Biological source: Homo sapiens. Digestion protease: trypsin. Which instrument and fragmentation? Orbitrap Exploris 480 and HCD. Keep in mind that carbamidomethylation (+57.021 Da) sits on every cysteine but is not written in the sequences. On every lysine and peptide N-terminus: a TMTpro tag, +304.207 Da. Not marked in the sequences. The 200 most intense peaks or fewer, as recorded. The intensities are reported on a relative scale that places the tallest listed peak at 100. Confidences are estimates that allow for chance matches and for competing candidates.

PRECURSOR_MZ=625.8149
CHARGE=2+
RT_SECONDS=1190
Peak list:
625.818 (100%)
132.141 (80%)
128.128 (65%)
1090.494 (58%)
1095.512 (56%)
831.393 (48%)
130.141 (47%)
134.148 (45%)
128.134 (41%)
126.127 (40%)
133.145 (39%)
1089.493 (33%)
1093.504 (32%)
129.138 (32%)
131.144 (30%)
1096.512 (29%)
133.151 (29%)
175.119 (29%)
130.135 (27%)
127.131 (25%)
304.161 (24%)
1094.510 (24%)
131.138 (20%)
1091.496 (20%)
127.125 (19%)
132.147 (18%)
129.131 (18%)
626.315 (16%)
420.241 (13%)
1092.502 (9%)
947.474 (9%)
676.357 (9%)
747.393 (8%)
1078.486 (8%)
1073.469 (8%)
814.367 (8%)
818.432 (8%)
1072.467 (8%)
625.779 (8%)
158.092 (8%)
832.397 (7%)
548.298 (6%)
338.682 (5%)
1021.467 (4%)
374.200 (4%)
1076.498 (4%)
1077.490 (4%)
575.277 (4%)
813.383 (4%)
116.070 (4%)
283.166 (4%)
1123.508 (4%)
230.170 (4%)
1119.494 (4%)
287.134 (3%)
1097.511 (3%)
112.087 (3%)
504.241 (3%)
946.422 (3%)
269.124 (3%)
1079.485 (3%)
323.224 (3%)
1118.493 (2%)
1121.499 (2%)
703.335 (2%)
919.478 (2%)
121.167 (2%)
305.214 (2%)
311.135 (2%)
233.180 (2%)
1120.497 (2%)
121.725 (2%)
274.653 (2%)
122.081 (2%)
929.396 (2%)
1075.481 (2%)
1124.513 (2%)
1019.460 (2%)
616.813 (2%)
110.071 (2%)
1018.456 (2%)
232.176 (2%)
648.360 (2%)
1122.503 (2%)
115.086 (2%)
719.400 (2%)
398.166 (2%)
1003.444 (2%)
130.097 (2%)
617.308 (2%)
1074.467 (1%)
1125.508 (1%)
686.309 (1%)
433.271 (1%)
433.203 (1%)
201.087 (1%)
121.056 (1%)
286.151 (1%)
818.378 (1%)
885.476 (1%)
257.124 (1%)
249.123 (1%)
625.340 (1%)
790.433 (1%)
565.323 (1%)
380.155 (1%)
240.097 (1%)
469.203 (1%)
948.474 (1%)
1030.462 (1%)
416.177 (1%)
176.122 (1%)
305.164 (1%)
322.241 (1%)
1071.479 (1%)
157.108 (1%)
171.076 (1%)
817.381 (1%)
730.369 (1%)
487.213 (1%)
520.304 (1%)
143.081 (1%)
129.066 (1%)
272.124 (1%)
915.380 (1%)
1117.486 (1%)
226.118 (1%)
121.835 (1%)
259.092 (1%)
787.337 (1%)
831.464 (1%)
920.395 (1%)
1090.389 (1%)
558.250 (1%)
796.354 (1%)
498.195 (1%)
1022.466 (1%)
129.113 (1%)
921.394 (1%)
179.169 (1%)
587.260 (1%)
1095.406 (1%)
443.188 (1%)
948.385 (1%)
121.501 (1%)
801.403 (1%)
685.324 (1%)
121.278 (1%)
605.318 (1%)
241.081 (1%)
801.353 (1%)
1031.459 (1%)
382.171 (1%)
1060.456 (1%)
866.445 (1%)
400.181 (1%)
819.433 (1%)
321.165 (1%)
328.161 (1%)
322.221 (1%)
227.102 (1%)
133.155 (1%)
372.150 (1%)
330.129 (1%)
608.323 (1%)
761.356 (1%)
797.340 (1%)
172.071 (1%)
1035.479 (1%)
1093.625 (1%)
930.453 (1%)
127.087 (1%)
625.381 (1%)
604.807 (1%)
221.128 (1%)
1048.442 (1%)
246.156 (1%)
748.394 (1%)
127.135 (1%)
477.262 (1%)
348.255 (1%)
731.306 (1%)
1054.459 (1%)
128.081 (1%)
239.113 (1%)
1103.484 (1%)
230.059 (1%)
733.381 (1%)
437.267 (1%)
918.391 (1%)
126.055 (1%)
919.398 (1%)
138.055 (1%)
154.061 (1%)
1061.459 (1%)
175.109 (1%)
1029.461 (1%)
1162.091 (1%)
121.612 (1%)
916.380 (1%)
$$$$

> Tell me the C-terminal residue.
Residue: arginine (R).

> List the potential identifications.
DQQAAEER
Reliability: 0.99
Alternative assignments: none in contention

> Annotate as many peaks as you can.
112.087: imm(R-NH3)
126.127: reporter ion
127.125: reporter ion
127.131: reporter ion
127.135: reporter ion
128.128: reporter ion
128.134: reporter ion
129.113: imm(R)
129.131: reporter ion
129.138: reporter ion
130.135: reporter ion
130.141: reporter ion
131.138: reporter ion
131.144: reporter ion
132.141: reporter ion
132.147: reporter ion
133.145: reporter ion
133.151: reporter ion
133.155: reporter ion
134.148: reporter ion
157.108: y1-H2O
158.092: y1-NH3
175.119: y1
176.122: y1 iso1
272.124: internal-AAE
286.151: y2-H2O
287.134: y2-NH3
304.161: y2
305.164: y2 iso1
305.214: cleaved tag
328.161: internal-QQA
330.129: internal-AEE
400.181: internal-QAAE
416.177: y3-NH3
420.241: b1
433.203: y3
487.213: y4-NH3
504.241: y4
520.304: a2
548.298: b2
558.250: y5-NH3
575.277: y5
616.813: precursor-H2O++
625.818: precursor++
626.315: precursor++ iso1
648.360: a3
676.357: b3
685.324: y6-H2O
686.309: y6-NH3
703.335: y6
719.400: a4
730.369: b4-NH3
747.393: b4
748.394: b4 iso1
790.433: a5
801.403: b5-NH3
813.383: y7-H2O
814.367: y7-NH3
818.432: b5
819.433: b5 iso1
831.393: y7
832.397: y7 iso1
919.478: a6
930.453: b6-NH3
947.474: b6
948.474: b6 iso1

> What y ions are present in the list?
y1, y2, y3, y4, y5, y6 and y7.

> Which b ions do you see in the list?
b1, b2, b3, b4, b5 and b6.

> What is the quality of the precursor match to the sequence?
Referenced to the computed m/z of 625.8184, the error is -5.7 ppm.